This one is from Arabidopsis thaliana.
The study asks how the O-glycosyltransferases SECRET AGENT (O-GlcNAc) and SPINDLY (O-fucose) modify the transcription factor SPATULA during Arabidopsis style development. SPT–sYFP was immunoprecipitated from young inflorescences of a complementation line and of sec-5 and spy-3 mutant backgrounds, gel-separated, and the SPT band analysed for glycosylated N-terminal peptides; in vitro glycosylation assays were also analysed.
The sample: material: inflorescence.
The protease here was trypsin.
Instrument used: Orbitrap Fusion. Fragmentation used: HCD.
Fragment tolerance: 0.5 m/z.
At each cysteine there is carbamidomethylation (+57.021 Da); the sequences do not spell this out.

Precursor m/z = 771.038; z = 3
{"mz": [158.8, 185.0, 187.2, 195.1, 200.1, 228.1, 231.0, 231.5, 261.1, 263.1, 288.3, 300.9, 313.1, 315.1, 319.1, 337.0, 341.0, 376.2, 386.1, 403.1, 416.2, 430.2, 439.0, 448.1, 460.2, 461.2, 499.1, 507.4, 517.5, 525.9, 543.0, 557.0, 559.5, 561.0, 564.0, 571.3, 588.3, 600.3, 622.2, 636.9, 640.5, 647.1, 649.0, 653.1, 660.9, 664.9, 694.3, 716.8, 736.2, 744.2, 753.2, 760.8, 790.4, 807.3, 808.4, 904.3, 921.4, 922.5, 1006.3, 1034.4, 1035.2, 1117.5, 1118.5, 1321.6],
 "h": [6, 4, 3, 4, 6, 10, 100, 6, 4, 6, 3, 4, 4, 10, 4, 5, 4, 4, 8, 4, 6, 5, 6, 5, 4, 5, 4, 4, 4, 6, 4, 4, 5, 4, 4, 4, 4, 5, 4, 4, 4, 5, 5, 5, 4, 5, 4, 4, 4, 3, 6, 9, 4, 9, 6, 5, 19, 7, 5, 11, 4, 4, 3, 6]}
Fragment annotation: a2 = 200.1 | b2 = 228.1 | y2 = 231.0 | a3 = 313.1 | y4 = 416.2 | b9(2+) = 461.2 | b7 = 736.2 | b15(2+) = 760.8 | b8 = 807.3 | b9-17 = 904.3 | b9 = 921.4 | b9 M+1 = 922.5 | b10 = 1034.4 | b10 M+1 = 1035.2 | b11-18 = 1117.5 | b13 = 1321.6
Peptide matches:
1) LNIGHSNANITGEQALFDGQPD [confident]
Formula: C98H151N29O36
Cleavages seen: 9 of 21
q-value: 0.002
Precursor neutral mass: 2310.092 Da
Termini: one end was not made by the enzyme
Order taken from the database: L1-N2, I3-N7, T11-E13, Q14-A15, L16-D18, G19-Q20, P21-D22